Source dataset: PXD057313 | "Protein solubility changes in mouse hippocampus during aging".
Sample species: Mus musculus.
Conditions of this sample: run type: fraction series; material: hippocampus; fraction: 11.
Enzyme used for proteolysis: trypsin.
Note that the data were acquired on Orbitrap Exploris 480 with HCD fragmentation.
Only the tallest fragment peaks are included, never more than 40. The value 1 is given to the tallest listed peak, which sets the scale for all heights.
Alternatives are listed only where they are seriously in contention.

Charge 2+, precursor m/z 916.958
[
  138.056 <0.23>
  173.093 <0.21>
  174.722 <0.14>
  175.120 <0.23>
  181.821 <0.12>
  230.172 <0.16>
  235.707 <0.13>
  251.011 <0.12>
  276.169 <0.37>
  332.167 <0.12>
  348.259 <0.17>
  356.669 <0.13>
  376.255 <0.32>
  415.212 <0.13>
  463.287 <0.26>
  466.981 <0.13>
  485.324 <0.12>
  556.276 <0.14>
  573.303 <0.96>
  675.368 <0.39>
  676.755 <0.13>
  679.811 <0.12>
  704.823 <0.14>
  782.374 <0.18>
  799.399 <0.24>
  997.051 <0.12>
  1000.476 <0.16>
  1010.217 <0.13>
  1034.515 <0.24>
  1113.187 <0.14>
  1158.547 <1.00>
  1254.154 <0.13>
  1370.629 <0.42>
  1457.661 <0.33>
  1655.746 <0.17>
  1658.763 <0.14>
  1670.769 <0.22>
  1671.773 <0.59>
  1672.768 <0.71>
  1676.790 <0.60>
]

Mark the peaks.
| m/z | ion |
|---|---|
| 175.120 | y1 |
| 276.169 | y2 |
| 573.303 | y5 |
| 799.399 | y7 |
| 1000.476 | y9 |
| 1158.547 | y11 |
| 1370.629 | y13 |
| 1457.661 | y14 |
| 376.255 | b1 |
| 463.287 | b2 |
| 675.368 | b4 |
| 1034.515 | b8 |
| 556.276 | y5-17 |
| 782.374 | y7-17 |
| 348.259 | a1 |

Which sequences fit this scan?
(+304.21)-ASPDASSNPEPAETR
Assignment confidence: firm